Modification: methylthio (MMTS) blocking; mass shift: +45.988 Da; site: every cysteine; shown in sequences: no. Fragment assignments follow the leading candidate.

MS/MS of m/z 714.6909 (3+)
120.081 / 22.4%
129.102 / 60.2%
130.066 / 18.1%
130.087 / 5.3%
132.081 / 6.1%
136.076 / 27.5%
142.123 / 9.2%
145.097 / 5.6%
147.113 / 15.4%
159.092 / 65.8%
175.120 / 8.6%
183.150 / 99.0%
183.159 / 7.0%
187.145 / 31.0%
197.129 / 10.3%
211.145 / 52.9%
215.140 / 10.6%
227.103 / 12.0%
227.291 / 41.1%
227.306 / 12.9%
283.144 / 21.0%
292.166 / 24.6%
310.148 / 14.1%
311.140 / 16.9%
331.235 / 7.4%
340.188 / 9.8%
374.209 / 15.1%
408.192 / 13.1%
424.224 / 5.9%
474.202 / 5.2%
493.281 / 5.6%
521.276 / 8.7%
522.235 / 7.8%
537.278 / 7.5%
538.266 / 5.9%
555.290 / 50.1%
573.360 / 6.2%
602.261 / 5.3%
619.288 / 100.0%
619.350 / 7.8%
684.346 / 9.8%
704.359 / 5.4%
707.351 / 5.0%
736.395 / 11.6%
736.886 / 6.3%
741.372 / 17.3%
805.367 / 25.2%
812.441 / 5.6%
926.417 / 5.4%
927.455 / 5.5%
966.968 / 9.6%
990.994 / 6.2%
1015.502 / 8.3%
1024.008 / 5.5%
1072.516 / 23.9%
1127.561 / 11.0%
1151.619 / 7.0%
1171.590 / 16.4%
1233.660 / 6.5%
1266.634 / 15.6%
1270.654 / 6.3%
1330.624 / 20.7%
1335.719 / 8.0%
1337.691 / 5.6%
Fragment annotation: y1 (147.11); y4 (408.19); y5 (522.24); y6 (619.29); y6++ (310.15); y7 (805.37); y11 (1330.62); b2 (211.15); b3 (374.21); b4 (521.28); b5 (684.35); b6 (812.44); b9 (1151.62); b10 (1337.69); y1-H2O (129.10); y1-NH3 (130.09); y6-CH4SO (555.29); y6-NH3 (602.26); y7-CH4SO (741.37); y8-CH4SO (927.46); y11-CH4SO (1266.63); a2 (183.15); a4 (493.28); internal-PE (227.10); internal-YF-CO (283.14); internal-YK (292.17); internal-YF (311.14); internal-PEL (340.19); internal-LYF (424.22); internal-YFY (474.20); imm F (120.08); imm Y (136.08); imm W (159.09)
Likeliest peptide: PLYFYKPELWWPNGM(+15.99)GK
Conf.: 99%
Could also be: n/a
Modifications: oxidation on M15; Elemental formula: C106H144N22O24S; Precursor error: +3.0 ppm; Cleavages seen: 11 of 16; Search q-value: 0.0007; Order not fixed by the main ion series: P1-L2, P7-L9, G14-G16

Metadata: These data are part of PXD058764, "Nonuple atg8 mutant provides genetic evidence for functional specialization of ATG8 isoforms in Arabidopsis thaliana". Material from Arabidopsis thaliana was analysed. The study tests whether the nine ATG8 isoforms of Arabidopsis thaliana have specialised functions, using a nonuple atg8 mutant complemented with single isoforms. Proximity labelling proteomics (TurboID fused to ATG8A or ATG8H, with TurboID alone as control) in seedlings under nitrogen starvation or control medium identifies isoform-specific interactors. Sample conditions: strain: Col-0; material: seedlings, 7-day-old; extract: streptavidin pull-down of biotinylated proteins, on-bead trypsin digest. Cleavage enzyme: trypsin. Spectra from Orbitrap Exploris 480, fragmentation method HCD.